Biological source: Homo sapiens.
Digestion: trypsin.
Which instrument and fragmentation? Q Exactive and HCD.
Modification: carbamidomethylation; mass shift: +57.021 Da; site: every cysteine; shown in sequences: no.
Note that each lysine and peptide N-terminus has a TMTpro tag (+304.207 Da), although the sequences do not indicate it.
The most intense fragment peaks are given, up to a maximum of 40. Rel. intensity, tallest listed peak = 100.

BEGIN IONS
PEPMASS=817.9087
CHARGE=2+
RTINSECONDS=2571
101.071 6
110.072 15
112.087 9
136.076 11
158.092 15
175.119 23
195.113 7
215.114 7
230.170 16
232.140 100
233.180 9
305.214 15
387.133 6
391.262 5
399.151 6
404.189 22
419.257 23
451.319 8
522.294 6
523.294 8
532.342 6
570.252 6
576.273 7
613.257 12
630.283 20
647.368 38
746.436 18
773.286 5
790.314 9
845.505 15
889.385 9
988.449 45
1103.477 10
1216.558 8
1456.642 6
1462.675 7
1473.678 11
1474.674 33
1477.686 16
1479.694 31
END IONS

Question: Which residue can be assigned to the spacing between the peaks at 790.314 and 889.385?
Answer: Here the gap is 99.071, a match for valine (V) with its residue mass of 99.068.

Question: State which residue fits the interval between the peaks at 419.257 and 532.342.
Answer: The residue mass of leucine or isoleucine (L/I) is 113.084, which matches the gap of 113.085.

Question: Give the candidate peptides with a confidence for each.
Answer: NIDVVCPEGDGR
Confidence: 0.99

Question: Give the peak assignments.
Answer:
112.087  Imm-R-17
158.092  y1-17
175.119  y1
215.114  y2-17
232.140  y2
305.214  cleaved tag
387.133  int. CPE
391.262  a1
399.151  int. PEGD
404.189  y4
419.257  b1
532.342  b2
613.257  y6-17
630.283  y6
647.368  b3
746.436  b4
773.286  y7-17
790.314  y7
845.505  b5
889.385  y8
988.449  y9
1103.477  y10
1216.558  y11

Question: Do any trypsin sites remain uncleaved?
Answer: Count: 0.

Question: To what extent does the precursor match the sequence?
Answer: The error is -1.6 ppm, given a calculated m/z of 817.9100.

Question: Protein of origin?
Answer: Protease 1 (P15636, Achromobacter lyticus), residues 212 to 223.